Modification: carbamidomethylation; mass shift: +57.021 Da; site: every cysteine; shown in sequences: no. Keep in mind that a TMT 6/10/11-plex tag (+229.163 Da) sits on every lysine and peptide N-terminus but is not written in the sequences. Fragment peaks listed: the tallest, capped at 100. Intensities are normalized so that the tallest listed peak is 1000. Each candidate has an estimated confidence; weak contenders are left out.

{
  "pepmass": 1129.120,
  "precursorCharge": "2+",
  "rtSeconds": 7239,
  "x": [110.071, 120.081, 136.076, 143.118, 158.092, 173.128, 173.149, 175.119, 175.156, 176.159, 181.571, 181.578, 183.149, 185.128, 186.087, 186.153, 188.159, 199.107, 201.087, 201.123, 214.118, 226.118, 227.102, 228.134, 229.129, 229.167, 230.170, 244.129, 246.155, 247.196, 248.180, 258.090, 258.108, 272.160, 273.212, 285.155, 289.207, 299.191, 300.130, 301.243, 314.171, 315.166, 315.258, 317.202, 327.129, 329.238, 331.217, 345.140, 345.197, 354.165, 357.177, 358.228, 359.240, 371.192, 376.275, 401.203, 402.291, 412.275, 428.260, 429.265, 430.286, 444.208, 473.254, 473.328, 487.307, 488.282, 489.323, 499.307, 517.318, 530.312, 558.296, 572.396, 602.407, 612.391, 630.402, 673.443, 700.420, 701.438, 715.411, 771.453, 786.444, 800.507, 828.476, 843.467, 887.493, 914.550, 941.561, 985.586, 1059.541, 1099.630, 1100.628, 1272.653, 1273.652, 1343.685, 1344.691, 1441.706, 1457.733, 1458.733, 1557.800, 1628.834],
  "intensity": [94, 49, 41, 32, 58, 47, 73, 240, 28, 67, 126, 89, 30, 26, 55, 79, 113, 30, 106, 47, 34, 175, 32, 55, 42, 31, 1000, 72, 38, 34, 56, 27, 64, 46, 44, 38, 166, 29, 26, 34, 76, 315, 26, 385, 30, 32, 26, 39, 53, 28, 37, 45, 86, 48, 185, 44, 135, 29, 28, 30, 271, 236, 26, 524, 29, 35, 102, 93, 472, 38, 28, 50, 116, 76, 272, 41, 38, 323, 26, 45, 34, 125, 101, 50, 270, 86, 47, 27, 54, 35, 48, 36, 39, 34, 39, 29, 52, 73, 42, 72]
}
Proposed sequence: SLSLAVNANVGDTAVQELAR
Confidence: 99%
PTMs: only the fixed ones; Molecular formula: C93[13C]4H166N27[15N]O33; Theoretical neutral mass: 2256.2277 Da; Share of listed intensity explained: 57%; Bond coverage: 17 of 19; Precursor neutral mass: 2256.225 Da; Stretches of unproven order: G11-D12, V15-Q16
What each peak is:
  158.092 y1-17
  175.119 y1
  229.129 y2-17
  230.170 whole tag
  246.155 y2
  272.160 internal SLA
  285.155 internal AVN
  289.207 a1
  300.130 internal NAN
  314.171 internal ELA
  317.202 b1
  345.140 internal GDTA
  357.177 internal VQE
  359.240 y3
  371.192 internal QEL
  402.291 a2
  412.275 b2-18
  430.286 b2
  488.282 y4
  489.323 a3
  499.307 b3-18
  517.318 b3
  602.407 a4
  612.391 b4-18
  630.402 b4
  673.443 a5
  701.438 b5
  715.411 y6
  786.444 y7
  800.507 b6
  887.493 y8
  914.550 b7
  985.586 b8
  1059.541 y10
  1099.630 b9
  1100.628 b9 M+1
  1272.653 y12
  1273.652 y12 M+1
  1343.685 y13
  1344.691 y13 M+1
  1457.733 y14
  1458.733 y14 M+1

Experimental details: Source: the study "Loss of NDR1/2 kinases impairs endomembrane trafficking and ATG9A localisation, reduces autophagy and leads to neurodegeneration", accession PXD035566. The biological material was derived from Mus musculus. Conditions of this sample: strain: C57BL/6J background; material: hippocampus; time: postnatal day 20; extract: total proteome (phospho-enrichment flow-through), high-pH reversed-phase fraction; tmt mix: 5 control and 5 Ndr1/2 double knockout hippocampi; fraction: high-pH fraction 4. The sample was digested using trypsin. Fragmentation by HCD; spectra measured on Orbitrap Eclipse.